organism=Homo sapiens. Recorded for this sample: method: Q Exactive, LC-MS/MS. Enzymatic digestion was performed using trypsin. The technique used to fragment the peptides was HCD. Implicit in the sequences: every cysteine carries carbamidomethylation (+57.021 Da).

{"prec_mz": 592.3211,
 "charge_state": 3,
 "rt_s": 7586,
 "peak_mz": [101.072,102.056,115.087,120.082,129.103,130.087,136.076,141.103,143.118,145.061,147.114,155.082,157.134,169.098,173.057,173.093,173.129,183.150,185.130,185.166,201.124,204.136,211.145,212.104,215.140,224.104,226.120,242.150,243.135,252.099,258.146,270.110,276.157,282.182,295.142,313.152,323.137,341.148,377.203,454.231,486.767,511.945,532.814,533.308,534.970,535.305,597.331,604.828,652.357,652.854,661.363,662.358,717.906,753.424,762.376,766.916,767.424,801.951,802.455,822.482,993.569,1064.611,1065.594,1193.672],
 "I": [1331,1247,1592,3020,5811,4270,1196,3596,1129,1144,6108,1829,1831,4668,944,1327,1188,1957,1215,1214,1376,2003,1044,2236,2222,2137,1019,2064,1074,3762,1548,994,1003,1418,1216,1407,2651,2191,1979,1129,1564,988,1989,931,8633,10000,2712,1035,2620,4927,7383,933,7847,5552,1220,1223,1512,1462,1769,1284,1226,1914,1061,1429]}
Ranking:
1. N[Deamidated]GPALQEAYVRVVTEK [firm]
PTMs: deamidation on N1; Error: +8.6 ppm; Explained intensity: 78%; Bonds covered: 10 of 15; Organism: Homo sapiens; Neutral mass: 1773.941 Da
Identified fragments:
  101.07 imm(Q)
  102.06 imm(E)
  129.10 y1-H2O
  130.09 y1-NH3
  136.08 imm(Y)
  141.10 int. PA-CO
  145.06 a2
  147.11 y1
  155.08 int. GP
  157.13 int. AL-CO
  169.10 int. PA
  173.06 b2
  173.13 int. VT-CO
  185.13 int. AL
  201.12 int. VT
  226.12 int. GPA
  242.15 int. LQ
  252.10 b3-H2O
  258.15 y2-H2O
  270.11 b3
  276.16 y2
  282.18 int. PAL
  313.15 a4
  323.14 b4-H2O
  341.15 b4
  377.20 y3
  454.23 b5
  532.81 y9^2
  534.97 y14^3
  535.31 y14^3 M+1
  597.33 y10^2
  652.36 y11-H2O^2
  652.85 y11-NH3^2
  661.36 y11^2
  717.91 y12^2
  753.42 y13^2
  801.95 y14^2
  802.46 y14^2 M+1
  993.57 y8
  1064.61 y9
  1193.67 y10